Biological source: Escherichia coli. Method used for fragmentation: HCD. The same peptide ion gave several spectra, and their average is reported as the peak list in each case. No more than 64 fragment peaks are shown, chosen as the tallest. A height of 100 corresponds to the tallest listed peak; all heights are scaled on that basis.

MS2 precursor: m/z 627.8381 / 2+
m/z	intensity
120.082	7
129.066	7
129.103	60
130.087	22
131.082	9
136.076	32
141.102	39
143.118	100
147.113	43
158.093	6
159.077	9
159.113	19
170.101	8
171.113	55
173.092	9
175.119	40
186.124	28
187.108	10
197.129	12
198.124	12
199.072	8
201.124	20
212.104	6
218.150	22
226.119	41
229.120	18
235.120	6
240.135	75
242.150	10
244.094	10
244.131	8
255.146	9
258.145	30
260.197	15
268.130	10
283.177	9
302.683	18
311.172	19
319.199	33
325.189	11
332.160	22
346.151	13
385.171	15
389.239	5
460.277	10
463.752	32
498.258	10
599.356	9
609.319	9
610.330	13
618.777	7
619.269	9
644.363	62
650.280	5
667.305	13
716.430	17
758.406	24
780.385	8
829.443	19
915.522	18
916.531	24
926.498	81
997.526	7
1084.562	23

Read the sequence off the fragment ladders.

The precursor ion at m/z 627.8381 carries charge 2+, so its neutral mass is 1253.662 Da.

y ladder (C-terminus first), start = water + proton (19.018):
y1 147.113: +128.095 = K
y2 260.197: +113.084 = L/I
y3 389.239: +129.042 = E
y4 460.277: +71.038 = A
y6 644.363: +184.086 = a gap, perhaps P + S
y7 758.406: +114.043 = N
y8 829.443: +71.037 = A
y9 926.498: +97.055 = P
y10 997.526: +71.028 = A
y11 1084.562: +87.036 = S
Interval from the last y ion to the full peptide (MH+): 170.11 = a gap, perhaps A + V, or G + L/I

For the b series, read from the N-terminus and start from a proton (1.007):
b2 171.113: +170.106 = a gap, perhaps A + V, or G + L/I
b3 258.145: +87.032 = S

Together the steps give <gap 170.106>SAPAN<gap 184.086>AELK, with each open stretch written as its mass. Each L may be isoleucine.

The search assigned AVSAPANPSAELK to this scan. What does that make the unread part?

170.106 Da is AV, whose residues add up to 170.106.
184.086 Da is PS, whose residues add up to 184.085.
The peptide's calculated mass is 1253.662 Da.

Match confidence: 0.99
Fragment annotation:
y1-H2O: 129.103
y1-NH3: 130.087
int(SA-CO): 131.082
a2: 143.118
y1: 147.113
int(SA): 159.077
int(VS-CO): 159.113
b2: 171.113
int(VS): 187.108
int(NP): 212.104
b3-H2O: 240.135
b3: 258.145
y2: 260.197
b4-H2O: 311.172
int(PSAE): 385.171
y3: 389.239
y4: 460.277
y9^2: 463.752
int(PSAEL): 498.258
y6: 644.363
y7: 758.406
y8: 829.443
y9: 926.498
y10: 997.526
y11: 1084.562